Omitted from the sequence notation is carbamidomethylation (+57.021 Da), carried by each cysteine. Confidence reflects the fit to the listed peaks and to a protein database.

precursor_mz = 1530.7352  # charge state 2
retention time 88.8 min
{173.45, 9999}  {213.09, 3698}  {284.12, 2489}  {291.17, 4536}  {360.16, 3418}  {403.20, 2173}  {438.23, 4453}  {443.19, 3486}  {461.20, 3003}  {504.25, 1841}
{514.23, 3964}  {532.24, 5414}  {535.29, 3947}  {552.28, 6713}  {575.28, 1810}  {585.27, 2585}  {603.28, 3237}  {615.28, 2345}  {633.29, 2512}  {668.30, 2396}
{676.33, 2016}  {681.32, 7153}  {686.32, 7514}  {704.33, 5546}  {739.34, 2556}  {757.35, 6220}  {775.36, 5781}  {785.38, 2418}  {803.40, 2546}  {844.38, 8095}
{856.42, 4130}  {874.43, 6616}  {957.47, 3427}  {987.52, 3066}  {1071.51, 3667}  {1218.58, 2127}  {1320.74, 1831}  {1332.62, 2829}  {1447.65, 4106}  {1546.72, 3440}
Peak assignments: 291.17 = y3, 438.23 = y4, 552.28 = y5, 681.32 = y6, 844.38 = y7, 957.47 = y8, 1071.51 = y9, 1218.58 = y10, 1332.62 = y11, 1447.65 = y12, 1546.72 = y13, 284.12 = b3, 532.24 = b5, 603.28 = b6, 704.33 = b7, 775.36 = b8, 874.43 = b9, 987.52 = b10, 514.23 = b5-H2O, 585.27 = b6-H2O, 686.32 = b7-H2O, 757.35 = b8-H2O, 856.42 = b9-H2O, 504.25 = a5, 575.28 = a6, 676.33 = a7, 213.09 = int(PD), 360.16 = int(PDF), 461.20 = int(PDFT), 633.29 = int(PDFTAT)
Peptide: APDFTATAVLGDNQIVDNFNLYENFGSK, 99%
Mods: none; Molecular formula: C137H202N34O46; Calculated mass: 3059.4512 Da; Precursor mass error: +1.5 ppm; Share of listed intensity explained: 79%; Backbone bonds with an ion: 18 of 27; Protein: 26 kDa antigen (SMUL_0301, A0AA86DX45); Position in protein: 7-34; Measured neutral mass: 3059.456 Da

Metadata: The study's record names Sulfurospirillum multivorans and Sulfurospirillum cavolei NBRC 109482. Conditions of this sample: material: cells; extract: crude extract, short SDS gel cleanup. Protease: trypsin. Precursors were fragmented using HCD; instrument: Orbitrap Fusion.